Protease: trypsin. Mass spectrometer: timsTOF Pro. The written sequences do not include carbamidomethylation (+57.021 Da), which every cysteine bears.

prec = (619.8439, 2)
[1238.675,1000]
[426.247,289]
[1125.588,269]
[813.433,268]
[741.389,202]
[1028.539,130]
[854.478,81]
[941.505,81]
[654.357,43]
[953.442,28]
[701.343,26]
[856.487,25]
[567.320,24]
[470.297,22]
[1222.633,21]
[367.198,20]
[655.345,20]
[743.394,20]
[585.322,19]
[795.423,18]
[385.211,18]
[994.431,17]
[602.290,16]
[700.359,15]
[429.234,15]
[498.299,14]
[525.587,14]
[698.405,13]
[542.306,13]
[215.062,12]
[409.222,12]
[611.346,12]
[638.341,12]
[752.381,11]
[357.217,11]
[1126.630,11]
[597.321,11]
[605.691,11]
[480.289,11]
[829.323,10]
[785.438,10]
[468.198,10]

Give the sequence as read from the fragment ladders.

The uncharged mass of the precursor at m/z 619.8439 (2+) is 1237.673 Da.

y ladder from the C-terminus, baseline water + proton = 19.018:
y? 426.247: +407.229 = residues left unassigned
y? 654.357: +228.110 = maybe D + L/I, or E + V, or M + P; order not shown
y? 741.389: +87.032 = S
y? 854.478: +113.089 = L/I
y? 941.505: +87.027 = S
y? 1028.539: +87.034 = S
y? 1125.588: +97.049 = P
Last y -> MH+ (whole peptide): 113.09 = L/I

The b series is read from the N-terminus and starts from a proton (1.007):
b? 385.211: +384.204 = residues left unassigned
b? 498.299: +113.088 = L/I
b? 585.322: +87.023 = S
b? 698.405: +113.083 = L/I
b? 813.433: +115.028 = D
How far from the last b ion to MH+ minus water? 407.24 = residues left unassigned

Sequence with mass gaps: LPSSLSLD(407.229 Da). Mass does not tell L from I, so L stands for either.

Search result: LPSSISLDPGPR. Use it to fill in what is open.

407.229 = PGPR (calculated 407.228)
Its calculated mass is 1237.667 Da, and the precursor gives 1237.673.

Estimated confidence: 0.99
Identified fragments: b4-H2O = 367.198; b4 = 385.211; y4-NH3 = 409.222; y4 = 426.247; internal-ISLD = 429.234; a5 = 470.297; b5-H2O = 480.289; b5 = 498.299; b6-H2O = 567.320; b6 = 585.322; y6 = 654.357; b7 = 698.405; y7 = 741.389; a8 = 785.438; b8-H2O = 795.423; b8 = 813.433; y8 = 854.478; y9 = 941.505; y10 = 1028.539; y11 = 1125.588; prec = 1238.675